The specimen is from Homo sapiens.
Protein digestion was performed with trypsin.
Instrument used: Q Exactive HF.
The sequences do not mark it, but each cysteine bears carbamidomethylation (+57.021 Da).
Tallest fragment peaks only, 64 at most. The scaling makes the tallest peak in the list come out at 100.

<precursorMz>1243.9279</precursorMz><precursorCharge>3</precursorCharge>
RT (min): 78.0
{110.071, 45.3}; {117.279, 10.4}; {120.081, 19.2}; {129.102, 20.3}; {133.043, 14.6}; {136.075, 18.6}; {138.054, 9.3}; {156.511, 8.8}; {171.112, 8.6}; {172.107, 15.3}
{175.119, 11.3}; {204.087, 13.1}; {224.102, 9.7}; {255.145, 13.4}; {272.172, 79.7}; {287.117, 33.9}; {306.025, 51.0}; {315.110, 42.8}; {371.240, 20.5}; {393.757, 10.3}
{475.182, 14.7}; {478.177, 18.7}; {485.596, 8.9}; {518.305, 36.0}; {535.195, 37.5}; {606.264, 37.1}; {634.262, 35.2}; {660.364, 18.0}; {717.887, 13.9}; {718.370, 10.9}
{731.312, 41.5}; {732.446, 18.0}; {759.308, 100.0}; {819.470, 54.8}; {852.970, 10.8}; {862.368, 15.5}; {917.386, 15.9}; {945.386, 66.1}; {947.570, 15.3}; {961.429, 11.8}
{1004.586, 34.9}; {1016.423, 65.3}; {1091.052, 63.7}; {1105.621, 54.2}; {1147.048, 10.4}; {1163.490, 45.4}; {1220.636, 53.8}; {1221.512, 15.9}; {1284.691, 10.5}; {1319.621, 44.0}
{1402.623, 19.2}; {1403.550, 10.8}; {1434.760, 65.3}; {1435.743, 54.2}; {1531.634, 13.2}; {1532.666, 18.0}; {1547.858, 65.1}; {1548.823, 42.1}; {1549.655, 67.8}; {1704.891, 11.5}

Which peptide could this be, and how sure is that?
[Gln->pyro-Glu]-QESFFHWAFGVTEPGCYGVIDVDTGKSTLFVPR
Confidence: firm, 99%
Also possible: -

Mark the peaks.
110.07 imm H; 120.08 imm F; 133.04 imm C(cam); 136.08 imm Y; 175.12 y1; 255.15 y2-NH3; 272.17 y2; 315.11 internal PGC; 371.24 y3; 475.18 b4; 478.18 internal PGCY; 518.31 y4; 535.20 internal PGCYG; 634.26 internal PGCYGV; 660.36 y12++; 717.89 y13++; 731.31 a6; 732.45 y6; 759.31 b6; 819.47 y7; 917.39 a7; 945.39 b7; 947.57 y8; 1004.59 y9; 1016.42 b8; 1091.05 y20++; 1105.62 y10; 1147.05 y21-NH3++; 1163.49 b9; 1402.62 b12-H2O; 1434.76 y13; 1532.67 b13-NH3; 1547.86 y14; 1549.66 b13

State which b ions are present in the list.
b4, b6, b7, b8, b9 and b13.

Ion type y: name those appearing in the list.
y1, y2, y3, y4, y6, y7, y8, y9, y10, y12, y13, y14 and y20.

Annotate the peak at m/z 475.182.
At m/z 475.182: b4, corresponding to the first 4 residues (QESF), charge 1+.